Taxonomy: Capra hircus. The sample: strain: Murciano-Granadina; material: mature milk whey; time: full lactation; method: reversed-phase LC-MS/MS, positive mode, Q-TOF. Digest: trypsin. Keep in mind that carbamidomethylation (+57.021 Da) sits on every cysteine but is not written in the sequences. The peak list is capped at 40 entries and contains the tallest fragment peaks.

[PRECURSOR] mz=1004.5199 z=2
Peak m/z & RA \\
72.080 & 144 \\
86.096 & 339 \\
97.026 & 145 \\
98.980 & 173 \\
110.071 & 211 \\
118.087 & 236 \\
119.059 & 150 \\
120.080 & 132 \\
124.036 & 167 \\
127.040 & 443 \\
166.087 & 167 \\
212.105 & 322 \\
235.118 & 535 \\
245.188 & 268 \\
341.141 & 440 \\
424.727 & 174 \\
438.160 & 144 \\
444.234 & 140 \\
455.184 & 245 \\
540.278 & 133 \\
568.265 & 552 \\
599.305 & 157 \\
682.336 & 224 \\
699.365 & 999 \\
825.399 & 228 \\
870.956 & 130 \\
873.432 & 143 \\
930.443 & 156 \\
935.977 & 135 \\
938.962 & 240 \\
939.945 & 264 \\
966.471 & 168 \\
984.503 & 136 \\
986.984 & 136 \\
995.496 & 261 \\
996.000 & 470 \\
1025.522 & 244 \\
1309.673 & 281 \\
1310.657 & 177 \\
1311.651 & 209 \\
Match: HPINHQGLSPEVPNENLL
Probability: 0.90
Bond coverage: 8 of 17 | Neutral mass: 2007.025 Da | Cleavage: one end was not made by the enzyme
Interpreted peaks:
y2: 245.188
y6: 699.365
y17²⁺: 935.977
b2: 235.118
b5: 599.305
b9: 984.503
b12: 1309.673
b15²⁺: 825.399
b17²⁺: 938.962
y6-NH3: 682.336
b4-H2O: 444.234
b16-H2O²⁺: 873.432
b17-NH3²⁺: 930.443
precursor-H2O²⁺: 995.496
precursor-NH3²⁺: 996.000
immonium V: 72.080
immonium L/I: 86.096
immonium H: 110.071